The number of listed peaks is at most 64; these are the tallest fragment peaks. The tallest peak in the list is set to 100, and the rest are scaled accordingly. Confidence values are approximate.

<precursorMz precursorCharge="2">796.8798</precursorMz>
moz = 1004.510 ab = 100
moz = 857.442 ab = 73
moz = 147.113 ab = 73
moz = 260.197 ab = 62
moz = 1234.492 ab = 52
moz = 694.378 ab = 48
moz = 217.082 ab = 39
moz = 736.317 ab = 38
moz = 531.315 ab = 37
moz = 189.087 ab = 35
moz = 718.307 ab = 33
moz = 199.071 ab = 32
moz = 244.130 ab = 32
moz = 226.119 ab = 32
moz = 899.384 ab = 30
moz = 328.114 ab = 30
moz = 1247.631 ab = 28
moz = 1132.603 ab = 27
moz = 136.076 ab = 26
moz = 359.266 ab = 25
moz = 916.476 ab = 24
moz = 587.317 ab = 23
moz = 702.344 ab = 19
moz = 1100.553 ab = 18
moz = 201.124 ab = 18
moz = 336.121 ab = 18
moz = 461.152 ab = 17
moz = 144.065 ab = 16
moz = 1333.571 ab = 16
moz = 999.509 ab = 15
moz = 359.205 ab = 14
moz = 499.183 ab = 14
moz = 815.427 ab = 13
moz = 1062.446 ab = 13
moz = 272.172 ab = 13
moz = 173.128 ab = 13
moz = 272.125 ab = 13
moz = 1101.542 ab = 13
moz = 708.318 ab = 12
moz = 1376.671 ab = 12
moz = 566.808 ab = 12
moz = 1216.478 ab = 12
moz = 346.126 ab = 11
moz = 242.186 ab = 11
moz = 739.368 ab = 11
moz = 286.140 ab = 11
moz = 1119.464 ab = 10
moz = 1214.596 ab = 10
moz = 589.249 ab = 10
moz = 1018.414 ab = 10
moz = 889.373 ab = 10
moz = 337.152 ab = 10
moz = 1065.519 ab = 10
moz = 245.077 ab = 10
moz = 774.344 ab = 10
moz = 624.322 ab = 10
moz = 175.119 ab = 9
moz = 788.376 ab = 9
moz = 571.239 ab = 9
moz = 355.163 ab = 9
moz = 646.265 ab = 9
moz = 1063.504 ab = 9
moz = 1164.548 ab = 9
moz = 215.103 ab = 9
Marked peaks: 147.113 y1 +K; 260.197 y2 +L; 359.266 y3 +V; 531.315 y5 +GD; 694.378 y6 +Y; 857.442 y7 +Y; 1004.510 y8 +F; 1132.603 y9 +K; 566.808 y9^2; 1247.631 y10 +D; 624.322 y10^2; 1376.671 y11 +E; 739.368 y12^2 +T; 217.082 b2 +N(deam)T; 346.126 b3 +E; 461.152 b4 +D; 589.249 b5 +K; 736.317 b6 +F; 899.384 b7 +Y; 1062.446 b8 +Y; 1119.464 b9 +G; 1234.492 b10 +D; 1333.571 b11 +V; 242.186 y2-H2O; 199.071 b2-H2O; 328.114 b3-H2O; 571.239 b5-H2O; 718.307 b6-H2O; 1216.478 b10-H2O; 189.087 a2; 708.318 a6; 215.103 internal DV; 244.130 internal DK; 245.077 internal ED; 272.125 internal GDV; 336.121 internal YGD; 499.183 internal YYGD; 136.076 Imm-Y
Peptide: N(deam)TEDKFYYGDVLK, probability 0.99
Molecular formula: C73H105N15O25; Calculated monoisotopic mass: 1591.7406 Da; Mass error: +2.8 ppm; Matched intensity: 75%; Observed mass: 1591.745 Da; Order taken from the database: none

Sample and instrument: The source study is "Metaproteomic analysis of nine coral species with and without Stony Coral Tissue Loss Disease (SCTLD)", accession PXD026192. The sample: organism: Pseudodiploria clivosa; material: coral nubbin (tissue with skeleton). Proteins were digested with trypsin. MS/MS acquired on Orbitrap Fusion Lumos.